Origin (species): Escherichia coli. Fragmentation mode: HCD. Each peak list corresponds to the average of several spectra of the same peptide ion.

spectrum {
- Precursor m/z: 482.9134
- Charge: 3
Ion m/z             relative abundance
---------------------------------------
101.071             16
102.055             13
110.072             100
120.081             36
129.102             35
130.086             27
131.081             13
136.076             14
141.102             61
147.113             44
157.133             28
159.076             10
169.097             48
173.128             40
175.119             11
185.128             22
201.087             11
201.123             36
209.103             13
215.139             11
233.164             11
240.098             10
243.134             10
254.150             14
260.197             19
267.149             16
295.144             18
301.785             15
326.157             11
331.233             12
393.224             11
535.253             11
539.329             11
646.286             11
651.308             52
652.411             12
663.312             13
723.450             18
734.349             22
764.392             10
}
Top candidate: GTIAEQIAQEMQK 0.90
Modifications: none
Molecular formula: C60H103N17O22S
Calculated mass: 1445.7184 Da
Bond coverage: 5 of 12
From protein: Glutathione hydrolase proenzyme (ggt, P18956)
Residues whose order the peaks leave open: G1-T2, I3-I7, E10-Q12
Identified fragments: Imm-Q at 101.071; Imm-E at 102.055; y1-H2O at 129.102; y1-NH3 at 130.086; a2 at 131.081; y1 at 147.113; b2 at 159.076; b3-H2O at 254.150; y4 at 535.253; y5-NH3 at 646.286; y5 at 663.312; y6 at 734.349